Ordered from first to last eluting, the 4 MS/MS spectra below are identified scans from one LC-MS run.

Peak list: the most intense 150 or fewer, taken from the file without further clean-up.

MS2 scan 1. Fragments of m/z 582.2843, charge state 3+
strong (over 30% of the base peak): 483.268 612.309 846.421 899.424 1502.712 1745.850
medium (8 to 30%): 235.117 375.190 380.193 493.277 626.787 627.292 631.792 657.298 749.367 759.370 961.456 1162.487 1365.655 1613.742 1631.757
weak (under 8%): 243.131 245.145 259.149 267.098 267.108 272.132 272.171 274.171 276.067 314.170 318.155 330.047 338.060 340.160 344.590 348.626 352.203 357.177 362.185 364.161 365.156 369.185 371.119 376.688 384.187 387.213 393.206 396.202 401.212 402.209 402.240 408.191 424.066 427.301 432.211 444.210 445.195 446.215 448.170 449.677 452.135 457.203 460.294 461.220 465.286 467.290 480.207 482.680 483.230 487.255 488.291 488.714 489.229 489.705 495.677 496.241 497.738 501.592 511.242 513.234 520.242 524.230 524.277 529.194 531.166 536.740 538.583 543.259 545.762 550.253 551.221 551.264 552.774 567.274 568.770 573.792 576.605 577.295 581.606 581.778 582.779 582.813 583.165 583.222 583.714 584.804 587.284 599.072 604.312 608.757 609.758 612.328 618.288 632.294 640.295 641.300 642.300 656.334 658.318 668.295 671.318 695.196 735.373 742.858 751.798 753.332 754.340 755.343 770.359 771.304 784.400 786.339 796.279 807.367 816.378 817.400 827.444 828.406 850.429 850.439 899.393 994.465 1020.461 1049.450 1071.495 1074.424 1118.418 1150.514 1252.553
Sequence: IEHIYQDPHEPNPR [secure, 99%]
Monoisotopic mass: 1743.8329 Da
Mass error: -1.0 ppm
Intensity explained: 62%
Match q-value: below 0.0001
Protein: GDP-mannose 4,6-dehydratase (gmd, A0A0H3C5Y5)
Organism: Caulobacter vibrioides
Annotated peaks: 235.117 is int PH, 243.131 is b2, 267.108 is int EH, 272.171 is y2, 362.185 is b3-H2O, 364.161 is int PHE, 369.185 is y3-NH3, 375.190 is y6 2+, 380.193 is b3, 384.187 is b6-NH3 2+, 483.268 is y4, 493.277 is b4, 520.242 is int IYQD, 536.740 is y9-NH3 2+, 543.259 is int EHIY, 567.274 is b9 2+, 576.605 is precursor-NH3 3+, 612.309 is y5, 626.787 is y10 2+, 627.292 is y10 2+ 13C, 631.792 is b10 2+, 632.294 is b10 2+ 13C, 656.334 is b5, 671.318 is b11-H2O 2+, 742.858 is y12-H2O 2+, 749.367 is y6, 784.400 is b6, 807.367 is y13-H2O 2+, 816.378 is y13 2+, 828.406 is y7-H2O, 846.421 is y7, 899.424 is b7, 961.456 is y8, 1071.495 is y9-H2O, 1365.655 is y11, 1502.712 is y12, 1613.742 is y13-H2O, 1631.757 is y13

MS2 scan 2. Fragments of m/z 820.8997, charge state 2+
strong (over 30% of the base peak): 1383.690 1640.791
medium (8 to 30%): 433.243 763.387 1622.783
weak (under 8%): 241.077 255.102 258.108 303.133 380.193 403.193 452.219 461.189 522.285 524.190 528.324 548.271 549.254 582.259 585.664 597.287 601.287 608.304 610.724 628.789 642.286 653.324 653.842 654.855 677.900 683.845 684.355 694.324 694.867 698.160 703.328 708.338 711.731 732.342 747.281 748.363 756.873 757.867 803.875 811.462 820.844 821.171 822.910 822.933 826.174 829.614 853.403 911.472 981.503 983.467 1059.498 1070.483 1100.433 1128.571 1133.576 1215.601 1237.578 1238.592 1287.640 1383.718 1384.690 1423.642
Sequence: EQPASFAFSKDSQAK [probable, 90%]
Monoisotopic mass: 1639.7842 Da
Mass error: +0.4 ppm
Intensity explained: 64%
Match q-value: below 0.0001
Protein: NADH-quinone oxidoreductase chain E (nuoE, A0A0H3C808)
Organism: Caulobacter vibrioides
Annotated peaks: 258.108 is b2, 433.243 is y4, 548.271 is y5, 608.304 is y11 2+, 642.286 is b6-H2O, 683.845 is y13-NH3 2+, 703.328 is b13-H2O 2+, 763.387 is y7, 981.503 is y9, 1128.571 is y10, 1215.601 is y11, 1383.690 is y13, 1384.690 is y13 13C, 1423.642 is b13, 1640.791 is precursor

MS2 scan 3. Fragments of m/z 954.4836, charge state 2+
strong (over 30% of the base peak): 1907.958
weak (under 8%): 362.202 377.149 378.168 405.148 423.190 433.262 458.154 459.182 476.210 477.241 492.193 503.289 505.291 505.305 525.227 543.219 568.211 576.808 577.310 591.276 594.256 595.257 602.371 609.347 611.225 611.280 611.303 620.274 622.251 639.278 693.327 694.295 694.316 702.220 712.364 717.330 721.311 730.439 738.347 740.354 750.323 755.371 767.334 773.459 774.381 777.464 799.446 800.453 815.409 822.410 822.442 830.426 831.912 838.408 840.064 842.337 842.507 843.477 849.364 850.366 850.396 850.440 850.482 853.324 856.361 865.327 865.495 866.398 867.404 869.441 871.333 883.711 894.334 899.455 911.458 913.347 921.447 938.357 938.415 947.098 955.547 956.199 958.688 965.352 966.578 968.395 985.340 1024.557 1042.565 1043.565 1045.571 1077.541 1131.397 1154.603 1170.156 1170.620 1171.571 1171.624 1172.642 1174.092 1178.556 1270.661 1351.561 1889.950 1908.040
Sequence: VFNDYVQPNTQVAEKR [probable, 90%]
Monoisotopic mass: 1906.9537 Da
Mass error: -0.6 ppm
Intensity explained: 66%
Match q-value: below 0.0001
Protein: Lipoprotein (CCNA_02747, A0A0H3CD03)
Organism: Caulobacter vibrioides
Annotated peaks: 459.182 is b4-NH3, 476.210 is b4, 503.289 is y4, 576.808 is y10-H2O 2+, 577.310 is y10-H2O 2+ 13C, 602.371 is y5, 611.280 is a5, 622.251 is b5-NH3, 639.278 is b5, 721.311 is b6-NH3, 738.347 is b6, 774.381 is y13 2+, 822.410 is y14-H2O 2+, 838.408 is a7, 849.364 is b7-NH3, 866.398 is b7, 1024.557 is y9-H2O, 1042.565 is y9, 1043.565 is y9 13C, 1170.620 is y10, 1178.556 is b10, 1907.958 is precursor

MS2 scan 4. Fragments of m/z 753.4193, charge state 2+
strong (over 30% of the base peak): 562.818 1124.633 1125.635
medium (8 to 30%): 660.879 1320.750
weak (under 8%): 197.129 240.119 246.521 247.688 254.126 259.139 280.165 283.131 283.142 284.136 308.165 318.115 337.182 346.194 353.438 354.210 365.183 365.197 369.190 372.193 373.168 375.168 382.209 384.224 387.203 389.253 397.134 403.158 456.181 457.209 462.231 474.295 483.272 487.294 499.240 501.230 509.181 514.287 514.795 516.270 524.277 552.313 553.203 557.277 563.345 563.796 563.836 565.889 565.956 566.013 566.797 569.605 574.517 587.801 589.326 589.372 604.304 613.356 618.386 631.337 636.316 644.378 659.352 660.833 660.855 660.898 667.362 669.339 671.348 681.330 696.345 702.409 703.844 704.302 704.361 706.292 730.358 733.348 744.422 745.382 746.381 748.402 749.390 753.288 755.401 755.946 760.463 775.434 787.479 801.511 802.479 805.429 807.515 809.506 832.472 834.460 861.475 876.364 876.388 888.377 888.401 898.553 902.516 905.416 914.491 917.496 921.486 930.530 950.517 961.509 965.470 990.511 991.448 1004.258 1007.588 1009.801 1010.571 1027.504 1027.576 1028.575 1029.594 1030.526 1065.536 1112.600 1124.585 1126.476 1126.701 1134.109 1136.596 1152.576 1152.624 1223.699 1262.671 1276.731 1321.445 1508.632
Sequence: GQPVPPEVIEALTR [probable, 90%]
Monoisotopic mass: 1504.8249 Da
Mass error: -0.6 ppm
Intensity explained: 45%
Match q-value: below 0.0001
Protein: DUF6249 domain-containing protein (CCNA_03893, A0A0H3ICS3)
Organism: Caulobacter vibrioides
Annotated peaks: 197.129 is int PV, 259.139 is y2-NH3, 283.142 is b3, 365.183 is b4-NH3, 382.209 is b4, 389.253 is y3, 462.231 is b5-NH3, 514.287 is y9 2+, 562.818 is y10 2+, 589.326 is y5, 660.879 is y12 2+, 702.409 is y6, 744.422 is precursor-H2O 2+, 930.530 is y8, 1027.576 is y9, 1028.575 is y9 13C, 1124.633 is y10, 1223.699 is y11, 1320.750 is y12

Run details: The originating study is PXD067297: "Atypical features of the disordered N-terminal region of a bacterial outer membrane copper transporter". The sample analysed here came from Caulobacter vibrioides NA1000. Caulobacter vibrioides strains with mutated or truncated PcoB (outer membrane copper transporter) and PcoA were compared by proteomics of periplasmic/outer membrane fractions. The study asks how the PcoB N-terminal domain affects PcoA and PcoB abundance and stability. The sample: strain: NA1000; medium: PYE. Protease used: trypsin. The experiment used timsTOF Pro as its mass spectrometer.